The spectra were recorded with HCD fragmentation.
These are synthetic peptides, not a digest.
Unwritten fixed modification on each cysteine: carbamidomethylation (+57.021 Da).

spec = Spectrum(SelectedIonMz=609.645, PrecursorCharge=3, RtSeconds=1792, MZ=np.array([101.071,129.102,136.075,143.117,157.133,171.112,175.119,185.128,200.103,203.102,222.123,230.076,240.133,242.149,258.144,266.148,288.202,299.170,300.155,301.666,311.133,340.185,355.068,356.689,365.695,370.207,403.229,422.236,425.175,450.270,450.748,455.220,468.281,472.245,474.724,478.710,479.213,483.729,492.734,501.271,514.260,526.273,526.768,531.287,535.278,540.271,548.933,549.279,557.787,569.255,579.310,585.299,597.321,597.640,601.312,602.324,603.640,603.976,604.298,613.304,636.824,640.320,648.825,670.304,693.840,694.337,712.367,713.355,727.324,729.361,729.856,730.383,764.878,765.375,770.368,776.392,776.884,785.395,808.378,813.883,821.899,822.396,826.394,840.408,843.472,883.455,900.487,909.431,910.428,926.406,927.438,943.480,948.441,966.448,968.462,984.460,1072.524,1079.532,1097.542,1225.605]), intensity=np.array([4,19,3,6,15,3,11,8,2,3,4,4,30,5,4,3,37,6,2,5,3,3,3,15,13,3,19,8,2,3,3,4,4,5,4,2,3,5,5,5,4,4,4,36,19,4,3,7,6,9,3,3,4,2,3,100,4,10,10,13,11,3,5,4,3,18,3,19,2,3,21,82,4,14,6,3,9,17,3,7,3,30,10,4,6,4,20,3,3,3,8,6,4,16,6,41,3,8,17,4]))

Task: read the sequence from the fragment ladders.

The precursor is at m/z 609.645, its charge is 3+, and its neutral mass is 1825.913 Da.

y ions: C-terminus first, starting mass water plus a proton (19.018):
y1 175.119: +156.101 = R
y2 288.202: +113.083 = L/I
y3 403.229: +115.027 = D
y4 531.287: +128.058 = Q
y5 602.324: +71.037 = A
y6 730.383: +128.059 = Q
y7 843.472: +113.089 = L/I
y8 900.487: +57.015 = G
MH+ exceeds the last y ion by 926.43, corresponding to unidentified residues

b series read N-terminus first; origin at a proton (1.007):
b2 258.144: +257.137 = a gap that could be E + K, or R + T
b4 468.281: +210.137 = a gap that could be L/I + P
b5 597.321: +129.040 = E
b7 826.394: +229.073 = a gap that could be D + N
b8 927.438: +101.044 = T
b9 984.460: +57.022 = G
b10 1097.542: +113.082 = L/I
b11 1225.605: +128.063 = Q

These steps get as far as {257.137}{210.137}E{229.073}TGLQAQDLR, leaving the gaps open. Each L may be isoleucine.

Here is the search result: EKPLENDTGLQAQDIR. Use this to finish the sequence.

- EK: calculated 257.138, observed 257.137
- PL: calculated 210.137, observed 210.137
- ND: calculated 229.070, observed 229.073
Its calculated mass is 1825.917 Da, and the precursor gives 1825.913.

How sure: almost certain
Ion assignments: 175.119 [y1] | 288.202 [y2] | 403.229 [y3] | 531.287 [y4] | 266.148 [y4++] | 602.324 [y5] | 301.666 [y5++] | 730.383 [y6] | 365.695 [y6++] | 843.472 [y7] | 422.236 [y7++] | 900.487 [y8] | 450.748 [y8++] | 501.271 [y9++] | 785.395 [y14++] | 258.144 [b2] | 468.281 [b4] | 597.321 [b5] | 826.394 [b7] | 927.438 [b8] | 984.460 [b9] | 492.734 [b9++] | 1097.542 [b10] | 549.279 [b10++] | 1225.605 [b11] | 613.304 [b11++] | 648.825 [b12++] | 770.368 [b14++] | 514.260 [y4-NH3] | 585.299 [y5-NH3] | 712.367 [y6-H2O] | 713.355 [y6-NH3] | 356.689 [y6-H2O++] | 883.455 [y8-NH3] | 776.392 [y14-H2O++] | 776.884 [y14-NH3++] | 240.133 [b2-H2O] | 450.270 [b4-H2O] | 579.310 [b5-H2O] | 694.337 [b6-NH3] | 808.378 [b7-H2O] | 909.431 [b8-H2O] | 455.220 [b8-H2O++] | 966.448 [b9-H2O] | 483.729 [b9-H2O++] | 1079.532 [b10-H2O] | 540.271 [b10-H2O++] | 604.298 [b11-H2O++] | 603.640 [precursor-H2O+++] | 603.976 [precursor-NH3+++] | 143.117 [internal-GL-CO] | 171.112 [internal-GL] | 200.103 [internal-QA] | 230.076 [internal-ND] | 242.149 [internal-LQ] | 299.170 [internal-GLQ] | 340.185 [internal-PLE] | 370.207 [internal-GLQA] | 569.255 [internal-PLEND] | 670.304 [internal-PLENDT] | 101.071 [Q immonium] | 910.428 [b8-H2O isotope]